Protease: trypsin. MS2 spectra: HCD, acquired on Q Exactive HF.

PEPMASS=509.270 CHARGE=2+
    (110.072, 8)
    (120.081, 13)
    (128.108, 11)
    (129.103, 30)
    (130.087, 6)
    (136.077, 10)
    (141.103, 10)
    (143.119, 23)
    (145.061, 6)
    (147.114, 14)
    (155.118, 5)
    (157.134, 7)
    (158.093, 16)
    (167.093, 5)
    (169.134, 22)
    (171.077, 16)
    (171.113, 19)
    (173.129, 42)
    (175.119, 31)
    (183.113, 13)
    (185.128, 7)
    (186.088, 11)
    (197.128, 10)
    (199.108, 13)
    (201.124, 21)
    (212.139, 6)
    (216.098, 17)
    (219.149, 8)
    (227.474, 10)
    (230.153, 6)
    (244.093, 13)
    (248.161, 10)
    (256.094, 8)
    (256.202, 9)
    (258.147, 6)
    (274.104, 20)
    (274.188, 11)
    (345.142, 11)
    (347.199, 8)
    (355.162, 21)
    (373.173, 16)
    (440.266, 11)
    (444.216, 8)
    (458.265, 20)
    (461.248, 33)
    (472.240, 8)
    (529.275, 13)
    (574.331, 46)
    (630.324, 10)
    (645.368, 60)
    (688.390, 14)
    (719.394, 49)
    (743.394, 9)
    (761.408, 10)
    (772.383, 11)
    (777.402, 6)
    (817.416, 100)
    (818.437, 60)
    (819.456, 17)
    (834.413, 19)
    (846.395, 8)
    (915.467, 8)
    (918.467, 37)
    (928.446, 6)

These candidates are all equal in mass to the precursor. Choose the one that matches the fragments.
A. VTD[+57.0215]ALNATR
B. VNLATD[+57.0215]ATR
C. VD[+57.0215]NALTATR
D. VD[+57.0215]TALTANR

A; VTD[+57.0215]ALNATR. Number of matched b and y ions: 9 for A, 3 for B, 3 for C and 7 for D.

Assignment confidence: strong
Marked peaks:
817.42: y7
645.37: y6
574.33: y5
173.13: a2
918.47: y8
461.25: y4
175.12: y1
355.16: b3-18
201.12: b2
274.10: int(TD[+57.0215])
216.10: int(D[+57.0215]A-28)
158.09: y1-17
373.17: b3
183.11: b2-18
244.09: int(D[+57.0215]A)
345.14: int(TD[+57.0215]A)
186.09: int(NA)
444.22: b4
256.09: int(TD[+57.0215]-18)
185.13: int(AL)
157.13: int(AL-28)